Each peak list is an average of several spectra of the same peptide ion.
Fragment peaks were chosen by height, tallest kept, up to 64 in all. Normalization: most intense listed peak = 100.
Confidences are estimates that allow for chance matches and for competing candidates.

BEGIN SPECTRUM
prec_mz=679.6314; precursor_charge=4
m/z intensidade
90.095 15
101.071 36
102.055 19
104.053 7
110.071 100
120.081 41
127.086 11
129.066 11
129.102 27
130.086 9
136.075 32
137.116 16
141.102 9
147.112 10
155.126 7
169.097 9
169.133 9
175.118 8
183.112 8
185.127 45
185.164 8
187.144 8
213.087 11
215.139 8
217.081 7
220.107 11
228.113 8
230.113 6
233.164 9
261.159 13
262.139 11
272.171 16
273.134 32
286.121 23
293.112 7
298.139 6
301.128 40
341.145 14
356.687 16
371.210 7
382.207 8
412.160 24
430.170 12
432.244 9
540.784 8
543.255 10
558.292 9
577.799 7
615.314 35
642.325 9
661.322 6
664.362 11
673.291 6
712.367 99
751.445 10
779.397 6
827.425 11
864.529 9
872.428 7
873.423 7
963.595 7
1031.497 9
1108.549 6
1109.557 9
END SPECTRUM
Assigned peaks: y1 at 147.112 | y2 at 262.139 | y4 at 432.244 | y10 at 1031.497 | y17++ at 827.425 | b8 at 751.445 | b9 at 864.529 | b10 at 963.595 | y1-H2O at 129.102 | y1-NH3 at 130.086 | b3-H2O++ at 141.102 | immonium Q at 101.071 | immonium E at 102.055
Potential peptides:
  KVAPGVQALVVPGSGPVKAQAEAEGLDK (90%)
Formula: C120H203N33O38; Monoisotopic mass: 2714.4967 Da; Organism: Escherichia coli

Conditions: The sample analysed here came from Escherichia coli. Fragmentation was done with HCD.